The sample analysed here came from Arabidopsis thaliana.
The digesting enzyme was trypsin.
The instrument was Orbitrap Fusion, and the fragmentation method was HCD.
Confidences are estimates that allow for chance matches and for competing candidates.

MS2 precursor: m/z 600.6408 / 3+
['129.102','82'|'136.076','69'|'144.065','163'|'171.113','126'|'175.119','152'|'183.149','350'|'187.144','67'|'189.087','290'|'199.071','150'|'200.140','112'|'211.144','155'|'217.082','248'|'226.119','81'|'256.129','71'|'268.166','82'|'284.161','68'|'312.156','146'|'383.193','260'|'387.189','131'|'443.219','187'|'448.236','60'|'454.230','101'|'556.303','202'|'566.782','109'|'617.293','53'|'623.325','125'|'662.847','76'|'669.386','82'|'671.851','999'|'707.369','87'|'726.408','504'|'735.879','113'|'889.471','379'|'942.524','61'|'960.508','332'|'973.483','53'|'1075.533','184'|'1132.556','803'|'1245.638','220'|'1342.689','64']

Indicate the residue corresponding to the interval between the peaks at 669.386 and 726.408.
The spacing comes out at 57.022. That corresponds to glycine (G), residue mass 57.021.

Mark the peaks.
y1 +R = 175.119, y3 +MH = 443.219, y4 +L = 556.303, y5 +L = 669.386, y6 +G = 726.408, y7 +Y = 889.471, y8 +A = 960.508, y9 +D = 1075.533, y10 +G = 1132.556, y10^2+ = 566.782, y11 +L = 1245.638, y11^2+ = 623.325, y12 +P = 1342.689, y12^2+ = 671.851, y13^2+ +A = 707.369, y14^2+ +G = 735.879, b2 +DT = 217.082, b4 +LG = 387.189, y12-H2O^2+ = 662.847, b2-H2O = 199.071, b3-H2O = 312.156, a2 = 189.087, internal LG = 171.113, internal PL-CO = 183.149, internal PL = 211.144, internal GAP = 226.119, internal PLG = 268.166, internal PLGD = 383.193, internal PLGDA = 454.230, internal PLGDAY = 617.293, imm. Y = 136.076

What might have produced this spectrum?
1. DTLGAPLGDAYGLLMHR | almost certain, 99%

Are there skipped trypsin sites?
Count: 0.